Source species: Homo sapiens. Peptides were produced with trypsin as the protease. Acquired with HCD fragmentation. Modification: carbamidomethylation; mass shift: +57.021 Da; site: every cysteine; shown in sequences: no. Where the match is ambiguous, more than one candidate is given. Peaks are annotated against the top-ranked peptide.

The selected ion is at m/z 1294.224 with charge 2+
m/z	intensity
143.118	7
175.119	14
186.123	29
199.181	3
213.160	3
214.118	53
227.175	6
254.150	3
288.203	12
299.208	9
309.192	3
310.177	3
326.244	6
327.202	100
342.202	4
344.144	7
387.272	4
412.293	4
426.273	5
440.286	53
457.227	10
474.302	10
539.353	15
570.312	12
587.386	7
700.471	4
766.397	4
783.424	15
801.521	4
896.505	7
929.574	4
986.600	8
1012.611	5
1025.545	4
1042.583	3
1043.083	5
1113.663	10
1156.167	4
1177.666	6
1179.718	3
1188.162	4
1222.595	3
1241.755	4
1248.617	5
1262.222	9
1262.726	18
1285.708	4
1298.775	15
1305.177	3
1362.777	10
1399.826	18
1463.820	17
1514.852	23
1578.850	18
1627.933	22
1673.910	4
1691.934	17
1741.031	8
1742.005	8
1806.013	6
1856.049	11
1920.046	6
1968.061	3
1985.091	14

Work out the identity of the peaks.
175.119 (y1+), 387.272 (y3+), 474.302 (y4+), 587.386 (y5+), 700.471 (y6+), 801.521 (y7+), 929.574 (y8+), 1177.666 (y10+), 1362.777 (y12+), 1463.820 (y13+), 1578.850 (y14+), 1691.934 (y15+), 1920.046 (y17+), 214.118 (b2+), 327.202 (b3+), 440.286 (b4+), 539.353 (b5+), 783.424 (b7+), 896.505 (b8+), 1012.611 (y9-CH4SO+), 1113.663 (y10-CH4SO+), 1241.755 (y11-CH4SO+), 1298.775 (y12-CH4SO+), 1399.826 (y13-CH4SO+), 1514.852 (y14-CH4SO+), 1627.933 (y15-CH4SO+), 1673.910 (y15-H2O+), 1741.031 (y16-CH4SO+), 1856.049 (y17-CH4SO+), 1985.091 (y18-CH4SO+), 309.192 (b3-H2O+), 310.177 (b3-NH3+), 766.397 (b7-NH3+), 186.123 (a2+), 299.208 (a3+), 412.293 (a4+), 1262.222 (p-CH4SO++), 1285.708 (p-NH3++), 199.181 (int(LI-CO)), 213.160 (int(VL)), 227.175 (int(LI)), 326.244 (int(VLI)), 342.202 (int(IVE)), 344.144 (int(VED)), 457.227 (int(IVED)), 1262.726 (p-CH4SO++ isotope)

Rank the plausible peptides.
1. NVLIVEDIIDTGKTM(+15.99)QTLLSLVR - confident, 99%

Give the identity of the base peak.
What appears at m/z 327.202 is b3+, namely the first 3 residues (NVL), charge 1+.

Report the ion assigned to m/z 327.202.
m/z 327.202 is labelled b3+, which refers to the first 3 residues (NVL), charge 1+.

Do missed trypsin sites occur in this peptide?
missed=1; after K13.